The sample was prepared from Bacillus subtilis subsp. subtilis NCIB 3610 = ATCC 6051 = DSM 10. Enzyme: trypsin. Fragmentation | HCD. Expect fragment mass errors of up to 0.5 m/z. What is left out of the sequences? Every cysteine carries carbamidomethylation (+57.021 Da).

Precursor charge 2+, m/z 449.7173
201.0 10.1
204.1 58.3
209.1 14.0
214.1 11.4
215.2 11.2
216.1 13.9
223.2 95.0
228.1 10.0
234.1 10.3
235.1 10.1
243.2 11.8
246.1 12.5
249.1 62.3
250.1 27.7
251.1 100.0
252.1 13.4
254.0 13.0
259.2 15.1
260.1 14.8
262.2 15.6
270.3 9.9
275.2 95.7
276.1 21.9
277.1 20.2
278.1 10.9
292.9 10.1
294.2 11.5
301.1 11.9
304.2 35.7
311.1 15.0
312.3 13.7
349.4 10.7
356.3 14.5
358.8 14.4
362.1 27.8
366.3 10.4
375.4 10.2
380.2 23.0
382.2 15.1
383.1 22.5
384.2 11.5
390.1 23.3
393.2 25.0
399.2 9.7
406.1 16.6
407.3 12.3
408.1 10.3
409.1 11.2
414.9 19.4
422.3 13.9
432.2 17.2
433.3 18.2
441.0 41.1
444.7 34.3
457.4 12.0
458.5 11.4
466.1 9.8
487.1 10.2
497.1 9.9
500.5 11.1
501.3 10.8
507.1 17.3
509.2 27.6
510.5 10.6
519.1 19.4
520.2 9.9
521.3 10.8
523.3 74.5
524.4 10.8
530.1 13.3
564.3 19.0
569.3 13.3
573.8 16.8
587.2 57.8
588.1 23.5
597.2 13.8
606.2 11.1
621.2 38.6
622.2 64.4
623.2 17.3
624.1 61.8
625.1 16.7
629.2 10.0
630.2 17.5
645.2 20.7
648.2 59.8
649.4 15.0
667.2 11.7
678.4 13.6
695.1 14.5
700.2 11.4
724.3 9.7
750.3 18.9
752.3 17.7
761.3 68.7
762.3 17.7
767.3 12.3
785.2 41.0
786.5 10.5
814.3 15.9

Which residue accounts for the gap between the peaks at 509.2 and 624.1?
A residue mass of 115.0, that of aspartate (D), matches the observed gap of 114.9.

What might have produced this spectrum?
HLEEDAGK
Confidence: 99%

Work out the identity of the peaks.
204.1 (y2+) | 223.2 (a2+) | 251.1 (b2+) | 275.2 (y3+) | 380.2 (b3+) | 441.0 (parent-H2O++) | 509.2 (b4+) | 519.1 (y5+) | 606.2 (b5-H2O+) | 624.1 (b5+) | 625.1 (b5+ 13C) | 648.2 (y6+) | 649.4 (y6+ 13C) | 752.3 (b7+) | 761.3 (y7+) | 762.3 (y7+ 13C)

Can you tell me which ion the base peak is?
m/z 251.1, ion b2+, the first 2 residues (HL), charge 1+.

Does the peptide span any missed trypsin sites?
None present.